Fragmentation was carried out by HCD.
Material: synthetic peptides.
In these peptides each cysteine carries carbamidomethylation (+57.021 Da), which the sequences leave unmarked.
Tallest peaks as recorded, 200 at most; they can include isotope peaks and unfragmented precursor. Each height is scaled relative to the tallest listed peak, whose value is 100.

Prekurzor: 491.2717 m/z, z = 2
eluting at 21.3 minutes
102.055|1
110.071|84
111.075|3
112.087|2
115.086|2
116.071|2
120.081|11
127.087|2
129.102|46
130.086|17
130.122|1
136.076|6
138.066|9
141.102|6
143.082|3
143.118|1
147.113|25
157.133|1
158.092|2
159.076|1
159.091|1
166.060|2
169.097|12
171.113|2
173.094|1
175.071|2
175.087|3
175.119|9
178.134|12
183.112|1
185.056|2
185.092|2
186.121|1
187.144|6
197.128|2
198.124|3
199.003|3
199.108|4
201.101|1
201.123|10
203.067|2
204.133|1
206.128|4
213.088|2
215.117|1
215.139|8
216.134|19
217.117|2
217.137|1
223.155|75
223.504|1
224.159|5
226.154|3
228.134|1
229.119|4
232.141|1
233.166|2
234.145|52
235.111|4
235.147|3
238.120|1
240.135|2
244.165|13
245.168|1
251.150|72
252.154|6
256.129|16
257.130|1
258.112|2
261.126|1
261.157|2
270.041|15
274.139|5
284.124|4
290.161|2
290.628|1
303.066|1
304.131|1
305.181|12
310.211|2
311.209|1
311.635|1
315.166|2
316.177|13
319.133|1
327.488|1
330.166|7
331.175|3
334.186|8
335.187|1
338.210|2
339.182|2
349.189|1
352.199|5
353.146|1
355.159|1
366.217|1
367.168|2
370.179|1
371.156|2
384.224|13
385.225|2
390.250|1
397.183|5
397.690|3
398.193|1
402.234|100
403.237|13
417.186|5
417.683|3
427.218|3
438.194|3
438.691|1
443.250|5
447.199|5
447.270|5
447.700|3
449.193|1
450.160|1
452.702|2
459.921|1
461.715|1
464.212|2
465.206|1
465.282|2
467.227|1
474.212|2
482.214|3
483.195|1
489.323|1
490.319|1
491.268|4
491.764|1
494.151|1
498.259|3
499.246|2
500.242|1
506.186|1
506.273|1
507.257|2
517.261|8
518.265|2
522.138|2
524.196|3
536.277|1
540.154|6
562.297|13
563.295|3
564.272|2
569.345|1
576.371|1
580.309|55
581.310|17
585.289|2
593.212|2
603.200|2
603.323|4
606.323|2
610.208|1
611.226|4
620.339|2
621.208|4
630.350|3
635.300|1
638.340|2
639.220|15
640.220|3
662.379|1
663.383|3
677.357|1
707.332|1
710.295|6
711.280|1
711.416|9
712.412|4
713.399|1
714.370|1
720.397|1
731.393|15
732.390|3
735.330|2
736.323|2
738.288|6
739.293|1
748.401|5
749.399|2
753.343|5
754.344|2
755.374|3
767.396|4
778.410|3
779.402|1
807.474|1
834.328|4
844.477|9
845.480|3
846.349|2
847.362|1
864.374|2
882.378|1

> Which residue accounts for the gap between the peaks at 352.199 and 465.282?
Subtraction gives 113.083, which matches the residue mass of leucine or isoleucine (L/I) (113.084).

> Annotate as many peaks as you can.
147.113 -> y1; 234.145 -> y2; 305.181 -> y3; 402.234 -> y4; 517.261 -> y5; 630.350 -> y6; 731.393 -> y7; 844.477 -> y8; 251.150 -> b2; 352.199 -> b3; 465.282 -> b4; 580.309 -> b5; 677.357 -> b6; 339.182 -> b6^2; 748.401 -> b7; 129.102 -> y1-H2O; 130.086 -> y1-NH3; 216.134 -> y2-H2O; 217.117 -> y2-NH3; 384.224 -> y4-H2O; 499.246 -> y5-H2O; 714.370 -> y7-NH3; 334.186 -> b3-H2O; 447.270 -> b4-H2O; 562.297 -> b5-H2O; 223.155 -> a2; 491.268 -> p^2; 141.102 -> int(PA-CO); 159.076 -> int(AS); 169.097 -> int(PA); 185.092 -> int(DP-CO); 187.144 -> int(LT-CO); 197.128 -> int(LT-H2O); 201.123 -> int(LD-CO); 213.088 -> int(DP); 215.139 -> int(LT); 229.119 -> int(LD); 238.120 -> int(PAS-H2O); 256.129 -> int(PAS); 284.124 -> int(DPA); 330.166 -> int(TLD); 371.156 -> int(DPAS); 427.218 -> int(TLDP); 443.250 -> int(LTLD); 110.071 -> H immonium; 111.075 -> H immonium+i; 217.137 -> y2-H2O+i; 224.159 -> a2+i; 235.147 -> y2+i; 252.154 -> b2+i; 257.130 -> int(PAS)+i; 335.187 -> b3-H2O+i; 385.225 -> y4-H2O+i; 403.237 -> y4+i; 518.265 -> y5+i; 581.310 -> b5+i; 732.390 -> y7+i; 749.399 -> b7+i; 845.480 -> y8+i

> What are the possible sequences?
HLTLDPASK 99%

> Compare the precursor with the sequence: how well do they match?
From the calculated m/z, 491.2718, an error of -0.3 ppm follows.

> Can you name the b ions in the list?
b2, b3, b4, b5, b6 and b7.

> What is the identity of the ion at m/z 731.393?
The peak at m/z 731.393 comes from y7, that is, the last 7 residues (TLDPASK), charge 1+.

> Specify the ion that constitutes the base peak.
Assignment for m/z 402.234: y4, i.e. the last 4 residues (PASK), charge 1+.